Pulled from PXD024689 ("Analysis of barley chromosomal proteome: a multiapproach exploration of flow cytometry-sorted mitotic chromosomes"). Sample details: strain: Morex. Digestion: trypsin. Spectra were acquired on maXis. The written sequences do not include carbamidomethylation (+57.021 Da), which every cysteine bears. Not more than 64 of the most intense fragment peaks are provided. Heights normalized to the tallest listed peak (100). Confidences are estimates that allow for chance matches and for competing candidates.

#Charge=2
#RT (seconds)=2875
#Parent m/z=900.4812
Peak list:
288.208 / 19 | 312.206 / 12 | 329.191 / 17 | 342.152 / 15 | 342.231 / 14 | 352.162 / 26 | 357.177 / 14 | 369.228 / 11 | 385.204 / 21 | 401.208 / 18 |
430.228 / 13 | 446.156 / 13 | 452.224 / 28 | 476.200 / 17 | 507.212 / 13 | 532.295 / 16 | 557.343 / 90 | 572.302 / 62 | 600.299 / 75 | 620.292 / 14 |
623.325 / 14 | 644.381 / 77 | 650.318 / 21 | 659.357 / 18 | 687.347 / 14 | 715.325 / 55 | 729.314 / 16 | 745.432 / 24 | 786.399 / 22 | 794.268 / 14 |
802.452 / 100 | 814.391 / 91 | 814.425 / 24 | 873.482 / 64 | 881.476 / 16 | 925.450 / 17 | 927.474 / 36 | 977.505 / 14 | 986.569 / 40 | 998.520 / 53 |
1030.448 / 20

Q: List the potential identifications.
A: LYWHDVLAGTSPTAIR (99%)

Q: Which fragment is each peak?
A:
y2 288.21
HDV internal 352.16
SPTA internal 357.18
y5 557.34
a4 572.30
b4 600.30
y6 644.38
b5 715.33
y7 745.43
a6 786.40
y8 802.45
b6 814.39
y9 873.48
b7 927.47
y10 986.57
b8 998.52

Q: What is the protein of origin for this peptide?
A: Dirigent protein (LOC123447946, F2D4J2), residues 33 to 48.

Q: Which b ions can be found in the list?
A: b4, b5, b6, b7 and b8.

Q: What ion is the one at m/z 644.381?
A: Ion: y6. m/z: 644.381. Corresponds to the last 6 residues (SPTAIR), charge 1+.